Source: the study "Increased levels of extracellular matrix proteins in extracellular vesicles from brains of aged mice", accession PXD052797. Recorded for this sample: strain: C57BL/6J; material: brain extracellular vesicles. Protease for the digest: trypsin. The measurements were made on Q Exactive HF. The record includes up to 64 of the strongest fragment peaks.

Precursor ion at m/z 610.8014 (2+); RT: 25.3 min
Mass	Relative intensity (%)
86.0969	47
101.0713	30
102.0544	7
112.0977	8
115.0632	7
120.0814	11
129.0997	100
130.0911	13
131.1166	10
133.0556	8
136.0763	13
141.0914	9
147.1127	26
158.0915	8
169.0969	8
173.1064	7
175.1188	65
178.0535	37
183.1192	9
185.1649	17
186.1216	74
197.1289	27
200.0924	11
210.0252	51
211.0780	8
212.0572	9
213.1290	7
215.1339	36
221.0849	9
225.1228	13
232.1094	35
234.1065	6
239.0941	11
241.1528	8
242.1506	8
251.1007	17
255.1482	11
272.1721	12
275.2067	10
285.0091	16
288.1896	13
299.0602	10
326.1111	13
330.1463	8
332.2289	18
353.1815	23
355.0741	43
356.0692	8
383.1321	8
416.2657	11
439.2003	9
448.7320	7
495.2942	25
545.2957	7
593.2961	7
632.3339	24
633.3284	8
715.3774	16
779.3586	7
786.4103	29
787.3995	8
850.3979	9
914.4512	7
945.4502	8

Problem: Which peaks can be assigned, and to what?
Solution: y1 = 175.1188, y3 = 416.2657, y4 = 545.2957, y5 = 632.3339, y6 = 779.3586, y7 = 850.3979, y1-NH3 = 158.0915, b2-H2O = 225.1228, b3-H2O = 353.1815, a1 = 102.0544, a2 = 215.1339, L/I immonium = 86.0969, Q immonium = 101.0713

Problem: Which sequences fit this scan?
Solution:
1. ELQAM[Oxidation]SEQLR (99%)

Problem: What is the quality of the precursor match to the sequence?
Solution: The error is +1.3 ppm, given a calculated m/z of 610.8006.